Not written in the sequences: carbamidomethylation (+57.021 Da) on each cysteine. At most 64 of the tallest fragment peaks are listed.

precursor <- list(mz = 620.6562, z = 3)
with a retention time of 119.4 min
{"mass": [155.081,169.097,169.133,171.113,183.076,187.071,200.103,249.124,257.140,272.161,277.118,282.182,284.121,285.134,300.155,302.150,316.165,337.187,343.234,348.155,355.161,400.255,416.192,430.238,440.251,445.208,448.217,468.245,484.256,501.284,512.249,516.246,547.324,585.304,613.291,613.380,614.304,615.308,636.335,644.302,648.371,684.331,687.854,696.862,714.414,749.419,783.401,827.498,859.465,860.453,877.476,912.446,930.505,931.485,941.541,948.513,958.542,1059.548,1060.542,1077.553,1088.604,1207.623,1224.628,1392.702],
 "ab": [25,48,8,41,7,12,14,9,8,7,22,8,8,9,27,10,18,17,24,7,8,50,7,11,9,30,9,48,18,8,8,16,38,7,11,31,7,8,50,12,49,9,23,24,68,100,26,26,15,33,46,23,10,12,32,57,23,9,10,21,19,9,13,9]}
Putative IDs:
1) LGEPAPAFEAQTTFGPVK [0.99]
Calculated mass: 1858.9465 Da
Precursor error: +0.1 ppm
Explained intensity: 75%
Backbone bonds with an ion: 12 of 17
Protein match: Peroxiredoxin (aq_858, O67024)
Species: Aquifex aeolicus
Residues the ladder does not order: L1-G2, P4-A5, P6-A7, P16-K18
Assignments: GP internal = 155.081; PA internal = 169.097; b2 = 171.113; GE internal = 187.071; AQ internal = 200.103; TF internal = 249.124; a3 = 272.161; FE internal = 277.118; b3 = 300.155; FGP internal = 302.150; PAF internal = 316.165; PAPA internal = 337.187; y3 = 343.234; AFE internal = 348.155; GEPA internal = 355.161; y4 = 400.255; y8-H2O++ = 430.238; a5 = 440.251; PAFE internal = 445.208; b5 = 468.245; PAPAF internal = 484.256; PAFEA internal = 516.246; y5 = 547.324; b7 = 636.335; PAFEAQ internal = 644.302; y6 = 648.371; y13-H2O++ = 687.854; y13++ = 696.862; y7 = 749.419; b8 = 783.401; y8-H2O = 859.465; y8-NH3 = 860.453; y8 = 877.476; b9 = 912.446; y9-H2O = 930.505; y9-NH3 = 931.485; y9 = 948.513; y10-H2O = 1059.548; y10-H2O isotope = 1060.542; y10 = 1077.553; y11 = 1224.628

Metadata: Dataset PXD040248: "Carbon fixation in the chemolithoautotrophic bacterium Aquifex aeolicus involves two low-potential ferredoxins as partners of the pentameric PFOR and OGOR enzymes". Source organism: Aquifex aeolicus. Conditions of this sample: strain: VF5; material: cells; medium: SME mineral medium with thiosulfate under H2/CO2; time: late exponential phase; extract: total protein extract (5% SDS), S-Trap digestion. Protein digestion was performed with trypsin. Mass spectrometer Q Exactive, fragmentation HCD.